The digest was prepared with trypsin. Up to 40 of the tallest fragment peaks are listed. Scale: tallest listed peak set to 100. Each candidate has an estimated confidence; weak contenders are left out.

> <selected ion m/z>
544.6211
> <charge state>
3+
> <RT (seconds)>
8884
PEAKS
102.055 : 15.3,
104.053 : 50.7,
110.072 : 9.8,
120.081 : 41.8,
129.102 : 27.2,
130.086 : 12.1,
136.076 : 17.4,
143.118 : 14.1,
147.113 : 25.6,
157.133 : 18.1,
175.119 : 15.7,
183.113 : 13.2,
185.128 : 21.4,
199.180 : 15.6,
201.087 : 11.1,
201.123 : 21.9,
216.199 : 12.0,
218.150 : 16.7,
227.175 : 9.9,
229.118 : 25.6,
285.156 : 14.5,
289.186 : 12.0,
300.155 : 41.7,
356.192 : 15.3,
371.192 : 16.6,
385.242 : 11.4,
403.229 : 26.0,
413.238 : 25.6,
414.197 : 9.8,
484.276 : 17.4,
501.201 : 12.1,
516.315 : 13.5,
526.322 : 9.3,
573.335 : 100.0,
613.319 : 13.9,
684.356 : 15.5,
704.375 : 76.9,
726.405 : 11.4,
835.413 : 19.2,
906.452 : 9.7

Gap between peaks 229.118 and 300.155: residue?
Gap of 71.037 observed, consistent with residue mass 71.037 for alanine (A).

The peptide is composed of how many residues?
Residue count: 16.

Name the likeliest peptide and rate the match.
LDAILAEAMMGINAAK (99%)

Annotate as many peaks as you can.
y6 (573.34), y7 (704.38), imm M (104.05), b3 (300.16), y1-H2O (129.10), y4 (403.23), b2 (229.12), y1 (147.11), b4 (413.24), a2 (201.12), AI internal (185.13), y8 (835.41), AI-CO internal (157.13), y2 (218.15), IL-CO internal (199.18), GINA internal (356.19), imm E (102.06), GIN internal (285.16), y5 (516.32), y1-NH3 (130.09), y3 (289.19), b7 (726.41), a4 (385.24), AE internal (201.09), IL internal (227.18), y9 (906.45), b5 (526.32)